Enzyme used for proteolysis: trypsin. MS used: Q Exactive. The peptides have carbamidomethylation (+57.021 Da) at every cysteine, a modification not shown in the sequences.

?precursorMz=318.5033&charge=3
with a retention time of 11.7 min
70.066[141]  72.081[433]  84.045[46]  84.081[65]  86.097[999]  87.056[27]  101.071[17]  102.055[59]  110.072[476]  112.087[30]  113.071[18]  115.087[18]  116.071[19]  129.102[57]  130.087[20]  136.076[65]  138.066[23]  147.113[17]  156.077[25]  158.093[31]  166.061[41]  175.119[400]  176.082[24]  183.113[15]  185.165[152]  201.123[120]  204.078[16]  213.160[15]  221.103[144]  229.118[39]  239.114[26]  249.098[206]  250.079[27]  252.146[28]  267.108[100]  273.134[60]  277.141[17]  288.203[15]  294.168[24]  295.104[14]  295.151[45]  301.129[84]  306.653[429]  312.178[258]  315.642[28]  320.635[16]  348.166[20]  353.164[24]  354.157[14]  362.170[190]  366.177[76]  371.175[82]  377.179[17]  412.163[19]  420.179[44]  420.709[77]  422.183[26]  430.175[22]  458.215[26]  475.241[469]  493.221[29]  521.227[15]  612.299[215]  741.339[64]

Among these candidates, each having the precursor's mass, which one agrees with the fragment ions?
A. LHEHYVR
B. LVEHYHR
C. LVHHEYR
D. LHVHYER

Candidate B, LVEHYHR.

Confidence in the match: 0.99
Annotation: V immonium at 72.081 | E-H2O immonium at 84.045 | L/I immonium at 86.097 | E immonium at 102.055 | H immonium at 110.072 | R-NH3 immonium at 112.087 | Y immonium at 136.076 | y1-NH3 at 158.093 | y1 at 175.119 | a2 at 185.165 | int(VE-CO) at 201.123 | b2 at 213.160 | int(VE) at 229.118 | int(EH-CO) at 239.114 | int(EH-H2O) at 249.098 | int(EH) at 267.108 | int(HY-CO) at 273.134 | y2-H2O at 294.168 | y2-NH3 at 295.151 | int(HY) at 301.129 | y4++ at 306.653 | y2 at 312.178 | int(VEH-H2O) at 348.166 | y5-H2O++ at 362.170 | int(VEH) at 366.177 | y5++ at 371.175 | int(EHY-H2O) at 412.163 | y6++ at 420.709 | int(EHY) at 430.175 | y3-NH3 at 458.215 | y3 at 475.241 | y4 at 612.299 | y5 at 741.339